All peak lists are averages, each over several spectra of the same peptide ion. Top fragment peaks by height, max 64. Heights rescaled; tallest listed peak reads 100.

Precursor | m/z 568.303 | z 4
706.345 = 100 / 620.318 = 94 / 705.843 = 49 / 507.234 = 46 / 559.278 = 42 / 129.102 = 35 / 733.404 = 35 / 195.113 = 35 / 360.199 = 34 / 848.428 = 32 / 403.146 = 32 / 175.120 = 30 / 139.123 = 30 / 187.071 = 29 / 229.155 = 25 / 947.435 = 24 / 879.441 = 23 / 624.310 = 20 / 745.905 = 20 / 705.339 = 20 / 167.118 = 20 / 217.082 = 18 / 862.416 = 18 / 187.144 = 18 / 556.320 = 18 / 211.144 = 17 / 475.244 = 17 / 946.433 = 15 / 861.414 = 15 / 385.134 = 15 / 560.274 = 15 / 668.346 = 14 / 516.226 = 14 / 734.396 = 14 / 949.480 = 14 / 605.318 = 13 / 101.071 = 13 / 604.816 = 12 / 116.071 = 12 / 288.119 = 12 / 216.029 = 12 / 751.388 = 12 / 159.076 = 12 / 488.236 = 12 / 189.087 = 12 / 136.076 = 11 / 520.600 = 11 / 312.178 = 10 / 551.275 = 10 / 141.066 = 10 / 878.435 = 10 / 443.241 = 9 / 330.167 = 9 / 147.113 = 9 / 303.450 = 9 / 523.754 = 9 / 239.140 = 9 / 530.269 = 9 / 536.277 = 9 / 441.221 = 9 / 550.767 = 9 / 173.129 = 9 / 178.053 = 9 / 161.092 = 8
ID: KIGQKWSGTVTVDTTVQEHR
How sure: 90%
Calculated mass: 2269.1815 Da
Explained intensity: 9%
Cleavages seen: 7 of 19
Residues whose order the peaks leave open: I2-G8, T9-T14, V16-Q17
Peaks accounted for: 101.071 imm(Q), 175.120 y1, 312.178 y2, 441.221 y3, 443.241 b8++, 536.277 y19++++, 551.275 y4-H2O, 668.346 y5, 751.388 b14++

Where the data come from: Origin (species): Escherichia coli. Fragmentation type: HCD.